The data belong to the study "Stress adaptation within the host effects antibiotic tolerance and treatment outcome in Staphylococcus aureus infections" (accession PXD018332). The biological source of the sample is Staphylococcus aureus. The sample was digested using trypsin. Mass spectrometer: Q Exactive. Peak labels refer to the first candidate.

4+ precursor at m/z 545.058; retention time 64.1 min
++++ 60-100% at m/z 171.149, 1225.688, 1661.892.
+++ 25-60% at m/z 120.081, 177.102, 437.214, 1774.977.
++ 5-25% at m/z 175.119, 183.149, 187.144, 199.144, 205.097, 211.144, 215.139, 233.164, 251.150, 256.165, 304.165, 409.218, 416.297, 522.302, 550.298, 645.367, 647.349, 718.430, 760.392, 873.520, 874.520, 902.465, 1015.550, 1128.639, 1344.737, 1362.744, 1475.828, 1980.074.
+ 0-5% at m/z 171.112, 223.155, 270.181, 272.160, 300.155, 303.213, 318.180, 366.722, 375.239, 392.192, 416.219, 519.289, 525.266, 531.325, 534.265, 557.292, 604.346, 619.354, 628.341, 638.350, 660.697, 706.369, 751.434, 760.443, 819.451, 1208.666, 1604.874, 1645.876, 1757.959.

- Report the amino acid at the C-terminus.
  R (arginine).

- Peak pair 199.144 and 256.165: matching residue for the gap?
  Between the peaks lies a gap of 57.021, matching glycine (G), for which the residue mass is 57.021.

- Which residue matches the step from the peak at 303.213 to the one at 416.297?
  Taking the difference yields 113.084, in agreement with leucine or isoleucine (L/I), residue mass 113.084.

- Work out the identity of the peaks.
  [(175.119, "y1"), (303.213, "y2"), (416.297, "y3"), (531.325, "y4"), (645.367, "y5"), (760.392, "y6"), (416.219, "y7(2+)"), (902.465, "y8"), (1015.550, "y9"), (1128.639, "y10"), (1225.688, "y11"), (1362.744, "y12"), (1475.828, "y13"), (1604.874, "y14"), (1661.892, "y15"), (1774.977, "y16"), (199.144, "b2"), (256.165, "b3"), (628.341, "y5-NH3"), (1208.666, "y11-NH3"), (604.346, "y11-H2O(2+)"), (1344.737, "y12-H2O"), (1757.959, "y16-NH3"), (171.149, "a2"), (171.112, "IG internal"), (177.102, "GF-CO internal"), (183.149, "PI-CO internal"), (205.097, "GF internal"), (211.144, "PI internal"), (223.155, "LH-CO internal"), (251.150, "LH internal"), (300.155, "IGE internal"), (304.165, "VGF internal"), (318.180, "GFI internal"), (437.214, "GELH internal"), (120.081, "F immonium")]

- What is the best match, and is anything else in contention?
  VVGFIGELHPILAADNDLKR - confident

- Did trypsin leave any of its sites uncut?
  1 missed: after K19.

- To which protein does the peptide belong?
  Phenylalanine--tRNA ligase beta subunit (pheT_1, A0A0Y9SJJ4), residues 664 to 683 (other genes whose proteins hold it: 3).

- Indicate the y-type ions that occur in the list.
  y1, y2, y3, y4, y5, y6, y7, y8, y9, y10, y11, y12, y13, y14, y15 and y16.

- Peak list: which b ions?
  b2 and b3.